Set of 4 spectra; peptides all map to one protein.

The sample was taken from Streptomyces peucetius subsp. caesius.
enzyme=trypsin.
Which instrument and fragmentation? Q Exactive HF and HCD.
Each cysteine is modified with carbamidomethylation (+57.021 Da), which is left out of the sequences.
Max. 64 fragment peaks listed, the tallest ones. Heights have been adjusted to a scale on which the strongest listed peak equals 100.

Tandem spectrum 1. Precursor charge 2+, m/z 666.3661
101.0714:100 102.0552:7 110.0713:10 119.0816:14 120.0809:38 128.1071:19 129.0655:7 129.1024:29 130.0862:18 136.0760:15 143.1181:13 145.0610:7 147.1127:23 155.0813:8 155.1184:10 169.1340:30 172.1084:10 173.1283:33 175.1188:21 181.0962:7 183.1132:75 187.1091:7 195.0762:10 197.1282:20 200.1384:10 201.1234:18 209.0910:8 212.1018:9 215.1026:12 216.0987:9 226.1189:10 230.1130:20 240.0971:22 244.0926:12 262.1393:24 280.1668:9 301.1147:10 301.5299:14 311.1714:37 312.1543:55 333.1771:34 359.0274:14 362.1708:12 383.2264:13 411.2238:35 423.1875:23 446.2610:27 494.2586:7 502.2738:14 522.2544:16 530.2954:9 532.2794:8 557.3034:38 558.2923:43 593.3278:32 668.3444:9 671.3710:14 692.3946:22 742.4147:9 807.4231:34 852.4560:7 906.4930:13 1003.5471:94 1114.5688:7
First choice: VTQPVDVFIADK, very strong
Identified fragments: 101.0714 (imm(Q)) | 120.0809 (imm(F)) | 129.1024 (y1-H2O) | 130.0862 (y1-NH3) | 147.1127 (y1) | 169.1340 (int(PV-CO)) | 173.1283 (a2) | 183.1132 (b2-H2O) | 187.1091 (int(VD-CO)) | 197.1282 (int(PV)) | 201.1234 (b2) | 212.1018 (int(TQ-H2O)) | 215.1026 (int(VD)) | 226.1189 (int(QP)) | 230.1130 (int(TQ)) | 262.1393 (y2) | 311.1714 (b3-H2O) | 312.1543 (b3-NH3) | 333.1771 (y3) | 362.1708 (int(DVF)) | 411.2238 (int(PVDV)) | 446.2610 (y4) | 502.2738 (y9++) | 557.3034 (y10-H2O++) | 558.2923 (int(PVDVF)) | 593.3278 (y5) | 671.3710 (int(PVDVFI)) | 692.3946 (y6) | 807.4231 (y7) | 906.4930 (y8) | 1003.5471 (y9) | 1114.5688 (y10-NH3)

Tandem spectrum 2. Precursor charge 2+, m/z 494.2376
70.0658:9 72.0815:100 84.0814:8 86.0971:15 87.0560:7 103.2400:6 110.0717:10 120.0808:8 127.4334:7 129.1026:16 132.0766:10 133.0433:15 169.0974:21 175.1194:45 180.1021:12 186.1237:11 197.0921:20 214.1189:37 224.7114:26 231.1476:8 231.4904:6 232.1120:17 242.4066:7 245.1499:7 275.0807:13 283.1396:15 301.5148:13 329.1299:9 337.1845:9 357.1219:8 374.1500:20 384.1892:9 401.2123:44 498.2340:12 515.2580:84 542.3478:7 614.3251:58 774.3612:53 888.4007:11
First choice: VNCVNPER, very strong
Identified fragments: 70.0658 (imm(P)) | 72.0815 (imm(V)) | 87.0560 (imm(N)) | 133.0433 (imm(C(cam))) | 175.1194 (y1) | 186.1237 (a2) | 197.0921 (b2-NH3) | 214.1189 (b2) | 275.0807 (int(NC)) | 357.1219 (b3-NH3) | 374.1500 (b3) | 384.1892 (y3-NH3) | 401.2123 (y3) | 498.2340 (y4-NH3) | 515.2580 (y4) | 614.3251 (y5) | 774.3612 (y6) | 888.4007 (y7)

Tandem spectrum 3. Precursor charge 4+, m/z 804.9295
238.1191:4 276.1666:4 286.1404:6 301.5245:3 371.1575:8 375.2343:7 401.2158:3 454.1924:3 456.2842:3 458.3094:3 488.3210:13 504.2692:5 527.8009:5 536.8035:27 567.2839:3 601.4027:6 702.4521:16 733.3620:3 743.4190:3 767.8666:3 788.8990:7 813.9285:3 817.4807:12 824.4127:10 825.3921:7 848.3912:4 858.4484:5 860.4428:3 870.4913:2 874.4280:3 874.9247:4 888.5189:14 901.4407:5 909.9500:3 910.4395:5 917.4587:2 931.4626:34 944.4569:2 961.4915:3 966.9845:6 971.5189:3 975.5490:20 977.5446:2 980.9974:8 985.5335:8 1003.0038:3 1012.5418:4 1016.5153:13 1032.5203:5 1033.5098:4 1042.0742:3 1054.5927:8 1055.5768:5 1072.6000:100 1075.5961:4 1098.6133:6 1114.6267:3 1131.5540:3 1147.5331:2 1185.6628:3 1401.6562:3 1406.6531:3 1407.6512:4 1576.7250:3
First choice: VIKDCVDALDRYQAVDVAIPSADTIIVTR, very strong
Identified fragments: 276.1666 (y2) | 286.1404 (int(VDA)) | 371.1575 (int(PSAD)) | 375.2343 (y3) | 456.2842 (b4) | 488.3210 (y4) | 527.8009 (y10-H2O++) | 536.8035 (y10++) | 601.4027 (y5) | 702.4521 (y6) | 788.8990 (b13++) | 817.4807 (y7) | 824.4127 (b14++) | 888.5189 (y8) | 901.4407 (b8) | 931.4626 (b16++) | 975.5490 (y9) | 980.9974 (b17++) | 1016.5153 (b18++) | 1054.5927 (y10-H2O) | 1055.5768 (y10-NH3) | 1072.6000 (y10)

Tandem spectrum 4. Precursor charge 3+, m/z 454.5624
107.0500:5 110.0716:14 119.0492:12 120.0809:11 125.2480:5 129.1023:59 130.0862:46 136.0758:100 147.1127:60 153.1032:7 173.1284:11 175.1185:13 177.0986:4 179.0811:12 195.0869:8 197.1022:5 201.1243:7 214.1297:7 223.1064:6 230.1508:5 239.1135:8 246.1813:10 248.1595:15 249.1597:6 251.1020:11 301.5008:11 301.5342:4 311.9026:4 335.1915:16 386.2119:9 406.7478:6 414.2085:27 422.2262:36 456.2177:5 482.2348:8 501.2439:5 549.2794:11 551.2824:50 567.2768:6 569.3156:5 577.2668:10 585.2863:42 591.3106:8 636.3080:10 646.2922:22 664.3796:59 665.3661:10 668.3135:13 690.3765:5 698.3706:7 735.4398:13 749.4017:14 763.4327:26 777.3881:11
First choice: GRAEYSLYSSTK, very strong
Identified fragments: 129.1023 (y1-H2O) | 130.0862 (y1-NH3) | 136.0758 (imm(Y)) | 147.1127 (y1) | 173.1284 (int(SL-CO)) | 197.1022 (b2-NH3) | 201.1243 (int(SL)) | 214.1297 (b2) | 223.1064 (int(YS-CO)) | 230.1508 (y2-H2O) | 248.1595 (y2) | 251.1020 (int(YS)) | 335.1915 (y3) | 386.2119 (a4) | 414.2085 (b4) | 422.2262 (y4) | 549.2794 (a5) | 567.2768 (y5-H2O) | 577.2668 (b5) | 585.2863 (y5) | 646.2922 (b6-H2O) | 698.3706 (y6) | 777.3881 (b7)

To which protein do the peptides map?
2-C-methyl-D-erythritol 4-phosphate cytidylyltransferase (ispD, A0ABY6I547).

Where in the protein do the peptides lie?
VIKDCVDALDRYQAVDVAIPSADTIIVTR (128-156), VTQPVDVFIADK (231-242), GRAEYSLYSSTK (388-399), VNCVNPER (420-427).

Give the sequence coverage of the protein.
They cover 61 of 499 residues (12%).